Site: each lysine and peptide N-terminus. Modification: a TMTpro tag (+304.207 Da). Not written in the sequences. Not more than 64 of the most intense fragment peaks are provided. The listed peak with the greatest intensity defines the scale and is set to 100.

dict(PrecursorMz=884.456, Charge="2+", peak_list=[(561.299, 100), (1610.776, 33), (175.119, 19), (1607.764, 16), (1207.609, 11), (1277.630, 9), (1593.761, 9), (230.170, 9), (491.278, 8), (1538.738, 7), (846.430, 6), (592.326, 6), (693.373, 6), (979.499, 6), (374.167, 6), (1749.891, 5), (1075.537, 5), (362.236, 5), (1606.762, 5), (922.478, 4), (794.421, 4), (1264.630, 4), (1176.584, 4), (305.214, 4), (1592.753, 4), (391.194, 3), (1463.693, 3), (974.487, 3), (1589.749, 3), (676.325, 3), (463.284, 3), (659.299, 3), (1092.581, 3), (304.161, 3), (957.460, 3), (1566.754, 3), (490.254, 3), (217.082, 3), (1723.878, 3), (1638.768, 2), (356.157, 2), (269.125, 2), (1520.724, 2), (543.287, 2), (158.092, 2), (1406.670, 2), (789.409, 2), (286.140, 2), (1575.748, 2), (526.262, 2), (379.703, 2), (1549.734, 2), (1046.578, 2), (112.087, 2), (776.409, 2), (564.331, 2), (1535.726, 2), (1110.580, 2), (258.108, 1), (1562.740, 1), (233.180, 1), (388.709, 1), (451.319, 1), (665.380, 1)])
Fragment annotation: {"561.299": "y5", "175.119": "y1", "1207.609": "b9", "1277.630": "y12", "491.278": "b2", "846.430": "y8", "592.326": "b3", "693.373": "b4", "979.499": "b7", "374.167": "y3-NH3", "1075.537": "y10", "362.236": "b1", "922.478": "b6", "794.421": "b5", "1264.630": "b10", "1176.584": "y11", "305.214": "tag ion", "391.194": "y3", "974.487": "y9", "676.325": "y6", "463.284": "a2", "659.299": "y6-NH3", "1092.581": "b8", "304.161": "y2", "957.460": "y9-NH3", "217.082": "SE internal", "543.287": "y5-H2O", "158.092": "y1-NH3", "1406.670": "y13", "789.409": "y7", "286.140": "GLD internal", "112.087": "imm R-NH3", "776.409": "b5-H2O", "564.331": "a3", "665.380": "a4"}
Best match: GETTTQGLDGLSER
Confidence: high
Modified residues: only the fixed ones
Measured neutral mass: 1766.897 Da
Peptide ends: one end was not made by the enzyme
Residues the ladder does not order: none

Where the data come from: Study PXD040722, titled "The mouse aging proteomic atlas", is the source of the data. Sample origin: Mus musculus. The sample: strain: C57BL/6J; genotype: wild type; mixed in run: ages 6, 15, 24 and 30 months. Cleavage enzyme: trypsin. The experiment used Orbitrap Fusion Lumos as its mass spectrometer.